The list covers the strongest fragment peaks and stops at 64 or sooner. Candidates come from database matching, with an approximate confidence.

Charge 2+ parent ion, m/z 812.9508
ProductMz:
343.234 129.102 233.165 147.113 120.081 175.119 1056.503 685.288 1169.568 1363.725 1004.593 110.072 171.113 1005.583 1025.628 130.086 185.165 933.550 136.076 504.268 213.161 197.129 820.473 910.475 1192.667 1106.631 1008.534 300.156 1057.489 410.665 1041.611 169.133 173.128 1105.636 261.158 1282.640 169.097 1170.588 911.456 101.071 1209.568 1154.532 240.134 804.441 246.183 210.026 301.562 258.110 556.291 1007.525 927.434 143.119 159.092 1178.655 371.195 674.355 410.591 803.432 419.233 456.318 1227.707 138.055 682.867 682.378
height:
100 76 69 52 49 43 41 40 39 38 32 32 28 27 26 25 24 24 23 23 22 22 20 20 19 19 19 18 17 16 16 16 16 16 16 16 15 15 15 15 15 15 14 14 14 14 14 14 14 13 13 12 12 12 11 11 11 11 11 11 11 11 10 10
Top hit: VAEFHTELELLPVK, 0.99
Mods: none
Chemical formula: C76H121N17O22
Share of listed intensity explained: 34%
Bond coverage: 8 of 13
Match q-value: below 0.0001
Order not fixed by the main ion series: V1-A2, F4-H5, T6-E9
Fragment assignments:
y1 147.113
y2 246.183
y3 343.234
y4 456.318
y9 1041.611
b2 171.113
b3 300.156
b9 1056.503
y1-H2O 129.102
y1-NH3 130.086
a2 143.119
precursor-NH3++ 804.441
Imm-H 110.072
Imm-F 120.081

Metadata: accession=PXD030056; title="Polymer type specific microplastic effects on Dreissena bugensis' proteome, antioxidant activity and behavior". This one is from Dreissena rostriformis bugensis. Conditions of this sample: material: digestive gland. The proteins had been digested by trypsin. What were the spectra measured on? Q Exactive HF-X.